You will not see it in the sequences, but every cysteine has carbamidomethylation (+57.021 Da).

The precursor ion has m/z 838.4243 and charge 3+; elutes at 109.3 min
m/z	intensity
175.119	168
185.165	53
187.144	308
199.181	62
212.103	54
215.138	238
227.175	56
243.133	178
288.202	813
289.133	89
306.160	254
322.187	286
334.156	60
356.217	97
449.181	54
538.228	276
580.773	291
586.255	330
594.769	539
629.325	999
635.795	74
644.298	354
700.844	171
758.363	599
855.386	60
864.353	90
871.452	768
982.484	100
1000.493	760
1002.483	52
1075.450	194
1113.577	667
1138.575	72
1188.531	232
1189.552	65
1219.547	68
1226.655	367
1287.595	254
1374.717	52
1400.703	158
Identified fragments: y1 at 175.12, y2 at 288.20, y5 at 629.33, y6 at 758.36, y7 at 871.45, y8 at 1000.49, y9 at 1113.58, y10 at 1226.66, b2 at 334.16, b3 at 449.18, b7 at 864.35, b9 at 1075.45, b9²⁺ at 538.23, b10 at 1188.53, b10²⁺ at 594.77, b11 at 1287.60, b11²⁺ at 644.30, b12²⁺ at 700.84, y8-H2O at 982.48, b10-NH3²⁺ at 586.26, b11-NH3²⁺ at 635.80, a2 at 306.16, internal IL-CO at 199.18, internal PN at 212.10, internal LE-CO at 215.14, internal IL at 227.18, internal LE at 243.13, internal ILE at 356.22
Candidate peptides:
1. WFDGKDDPNLVILEIEPEDIR (confidence 99%)
Modifications: none | Chemical formula: C114H173N27O37 | Theoretical neutral mass: 2512.2486 Da | Error: +1.0 ppm | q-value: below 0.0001 | Protein: General stress protein 26 (ydaG, P80238) | Protein positions: 106-126 | Organism: Bacillus subtilis | Stretches of unproven order: W1-F2, G4-D7, P8-N9, P17-D19

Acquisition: The study's record names Escherichia coli and Bacillus subtilis subsp. subtilis 6051-HGW. Cell pellets lysed in SDS/DTT buffer at 95 °C, FASP tryptic digestion; 400-800 ng peptides on C18 precolumn and 50 cm PepMap C18 column, 140 min gradient, Q Exactive Plus, MS1 resolution 70,000, data-dependent MS/MS. The sample: strain: ATCC 6051; material: cells; medium: Bacillus minimal medium with glucose; treatment: glucose-2-13C labeling; dose: 0% 13C2 glucose (natural abundance). The peptides result from digestion with trypsin. Run on Q Exactive Plus, fragmented with HCD.